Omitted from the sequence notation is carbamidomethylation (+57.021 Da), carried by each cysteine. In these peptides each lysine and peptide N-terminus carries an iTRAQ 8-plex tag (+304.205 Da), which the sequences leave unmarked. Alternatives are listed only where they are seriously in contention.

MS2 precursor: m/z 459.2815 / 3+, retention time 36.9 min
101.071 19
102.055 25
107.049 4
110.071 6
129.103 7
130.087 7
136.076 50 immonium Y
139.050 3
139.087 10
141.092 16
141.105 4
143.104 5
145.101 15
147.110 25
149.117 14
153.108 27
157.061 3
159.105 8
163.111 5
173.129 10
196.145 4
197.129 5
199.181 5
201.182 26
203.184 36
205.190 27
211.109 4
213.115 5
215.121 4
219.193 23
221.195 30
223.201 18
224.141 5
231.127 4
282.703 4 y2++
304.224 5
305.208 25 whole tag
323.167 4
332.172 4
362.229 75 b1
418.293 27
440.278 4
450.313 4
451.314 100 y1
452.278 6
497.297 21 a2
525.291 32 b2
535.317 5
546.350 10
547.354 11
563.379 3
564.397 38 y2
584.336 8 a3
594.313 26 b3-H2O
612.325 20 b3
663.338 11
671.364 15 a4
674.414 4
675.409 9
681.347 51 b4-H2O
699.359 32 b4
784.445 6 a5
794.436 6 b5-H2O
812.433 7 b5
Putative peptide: GYSSLLK
Estimated probability: 0.98
Next best: -
PTMs: only the fixed ones | Calculated monoisotopic mass: 1374.8332 Da | Share of listed intensity explained: 50% | Cleavages seen: 6 of 6 | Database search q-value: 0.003 | Measured neutral mass: 1374.823 Da

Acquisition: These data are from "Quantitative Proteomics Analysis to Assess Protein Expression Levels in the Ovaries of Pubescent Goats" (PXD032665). The specimen is from Capra hircus. Experimental condition: strain: Anhui white goat; material: ovary; itraq mix: prepubertal and pubertal ovaries. Proteins were proteolysed with trypsin. The data come from Q Exactive HF.